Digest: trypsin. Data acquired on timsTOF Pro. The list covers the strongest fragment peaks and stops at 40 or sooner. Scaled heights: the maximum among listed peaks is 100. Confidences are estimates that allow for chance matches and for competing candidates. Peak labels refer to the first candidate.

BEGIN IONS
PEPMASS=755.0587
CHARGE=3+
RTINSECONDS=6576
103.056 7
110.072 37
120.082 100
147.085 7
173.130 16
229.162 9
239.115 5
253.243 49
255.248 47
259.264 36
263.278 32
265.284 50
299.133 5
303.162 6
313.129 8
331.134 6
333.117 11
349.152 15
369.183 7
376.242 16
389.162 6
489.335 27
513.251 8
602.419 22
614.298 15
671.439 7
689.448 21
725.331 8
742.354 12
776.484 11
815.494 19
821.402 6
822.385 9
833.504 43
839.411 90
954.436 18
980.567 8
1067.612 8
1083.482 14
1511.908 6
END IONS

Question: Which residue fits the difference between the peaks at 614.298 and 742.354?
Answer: Taking the difference yields 128.056, in agreement with glutamine (Q), residue mass 128.059.

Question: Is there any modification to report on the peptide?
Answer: Yes. What should be reported: a TMTpro tag on the N-terminus.

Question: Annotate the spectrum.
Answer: immonium H (110.072), immonium F (120.082), internal TH (239.115), b(2) (489.335), y(4) (513.251), b(3) (602.419), y(5) (614.298), b(4)-H2O (671.439), b(4) (689.448), y(6)-NH3 (725.331), y(6) (742.354), b(5) (776.484), b(6)-H2O (815.494), y(7)-H2O (821.402), y(7)-NH3 (822.385), b(6) (833.504), y(7) (839.411), y(8) (954.436), b(7) (980.567), b(8) (1067.612), y(9) (1083.482)

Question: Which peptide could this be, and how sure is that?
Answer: (tmtpro)-ALLSSGFSLEDPQTHSNR (prob. 0.99)

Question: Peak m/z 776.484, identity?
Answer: What appears at m/z 776.484 is b(5), namely the first 5 residues (ALLSS), charge 1+.